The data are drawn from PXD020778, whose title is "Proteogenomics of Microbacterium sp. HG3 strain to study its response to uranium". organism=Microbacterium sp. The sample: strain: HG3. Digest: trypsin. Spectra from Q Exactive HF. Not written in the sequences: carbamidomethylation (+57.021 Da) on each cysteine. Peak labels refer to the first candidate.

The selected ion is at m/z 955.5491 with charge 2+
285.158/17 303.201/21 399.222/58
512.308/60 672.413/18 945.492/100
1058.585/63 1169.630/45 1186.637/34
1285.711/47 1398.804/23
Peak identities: [(303.201, "y(3)"), (672.413, "y(7)"), (945.492, "y(10)"), (1058.585, "y(11)"), (1186.637, "y(12)"), (1285.711, "y(13)"), (1398.804, "y(14)"), (399.222, "b(4)"), (512.308, "b(5)"), (1169.630, "y(12)-NH3"), (285.158, "int. QGV")]
First choice: LGIDLLVQLGSEGAIQGVK (confidence 0.90)
Mods: none; Calculated mass: 1909.0884 Da; Precursor error: -2.5 ppm; Matched intensity: 100%; Backbone bonds with an ion: 8 of 18; Measured neutral mass: 1909.084 Da